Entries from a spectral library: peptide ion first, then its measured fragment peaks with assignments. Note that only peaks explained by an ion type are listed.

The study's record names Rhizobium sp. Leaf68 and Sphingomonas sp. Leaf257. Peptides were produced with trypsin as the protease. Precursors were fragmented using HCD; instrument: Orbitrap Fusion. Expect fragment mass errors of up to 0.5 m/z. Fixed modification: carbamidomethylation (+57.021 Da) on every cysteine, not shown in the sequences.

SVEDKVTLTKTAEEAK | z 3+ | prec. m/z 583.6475
129.1	48 "y1-H2O";
147.1	14 "y1";
159.1	100 "a2";
187.1	31 "b2";
218.2	30 "y2";
430.2	8 "y8-H2O²⁺";
496.1	11 "y9²⁺";
521.9	11 "y14³⁺";
546.5	14 "y10²⁺";
547.3	11 "y5";
577.8	26 "precursor-H2O³⁺";
640.4	8 "b6-H2O";
648.3	35 "y6";
649.3	9 "y6 M+1";
658.3	41 "b6";
717.5	18 "y13²⁺";
759.5	9 "b7";
766.5	7 "b14²⁺";
776.5	13 "y7";
782.1	79 "y14²⁺";
877.5	11 "y8";
1091.6	10 "y10";
1092.7	8 "y10 M+1"
ID confidence: 0.99

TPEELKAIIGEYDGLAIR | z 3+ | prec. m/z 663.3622
136.1	42 "imm Y";
171.1	32 "a2";
175.1	30 "y1";
199.1	35 "b2";
328.2	15 "b3";
359.3	31 "y3";
441.9	26 "b8²⁺";
457.3	13 "b4";
472.3	13 "y4";
474.0	11 "y13³⁺";
527.1	14 "b10²⁺";
529.3	94 "y5";
530.3	17 "y5 M+1";
570.4	22 "b5";
644.4	84 "y6";
645.4	22 "y6 M+1";
657.3	11 "precursor-H2O³⁺";
751.5	16 "b7-H2O";
766.5	12 "y14²⁺";
769.5	32 "b7";
807.5	82 "y7";
808.4	20 "y7 M+1";
882.5	30 "b8";
883.4	12 "b8 M+1";
895.6	14 "y16²⁺";
936.5	15 "y8";
993.6	100 "y9";
994.5	31 "y9 M+1";
1106.5	12 "y10"
ID confidence: 0.99

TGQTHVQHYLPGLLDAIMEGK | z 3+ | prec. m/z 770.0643
110.2	3 "imm H";
136.1	17 "imm Y";
159.1	4 "b2";
204.2	9 "y2";
333.2	4 "y3";
436.4	11 "b8-H2O²⁺";
445.3	65 "b8²⁺";
464.2	7 "y4";
525.3	3 "b5";
526.9	100 "b9²⁺";
572.4	50 "y11²⁺";
577.3	4 "y5";
583.5	44 "b10²⁺";
624.3	6 "b6";
629.1	4 "y12²⁺";
648.3	10 "y6";
660.5	9 "b12²⁺";
717.0	7 "b13²⁺";
752.4	9 "b7";
753.4	4 "b7 M+1";
763.4	14 "y7";
764.3	6 "y7 M+1";
831.1	7 "b15²⁺";
866.7	8 "b16²⁺";
876.5	13 "y8";
877.5	3 "y8 M+1";
889.5	20 "b8";
890.5	5 "b8 M+1";
961.2	3 "y17²⁺";
989.6	3 "y9";
1046.6	10 "y10";
1047.5	3 "y10 M+1";
1052.5	5 "b9";
1143.6	19 "y11";
1144.6	8 "y11 M+1";
1165.6	4 "b10"
ID confidence: 0.99

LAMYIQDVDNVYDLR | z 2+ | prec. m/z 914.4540
136.1	47 "imm Y";
157.2	20 "a2 or y1-H2O";
175.1	24 "y1";
185.1	62 "b2";
271.2	66 "y2-NH3";
288.1	100 "a3 or y2";
298.2	15 "b3-H2O";
316.1	80 "b3";
403.3	29 "y3";
451.3	62 "a4";
461.3	22 "b4-H2O";
479.2	61 "b4";
566.3	48 "y4";
592.3	17 "b5";
665.4	20 "y5";
779.4	20 "y6";
780.5	12 "y6 M+1";
894.4	57 "y7";
895.3	32 "y7 M+1";
993.5	36 "y8";
1108.5	30 "y9";
1109.5	20 "y9 M+1"
ID confidence: 0.99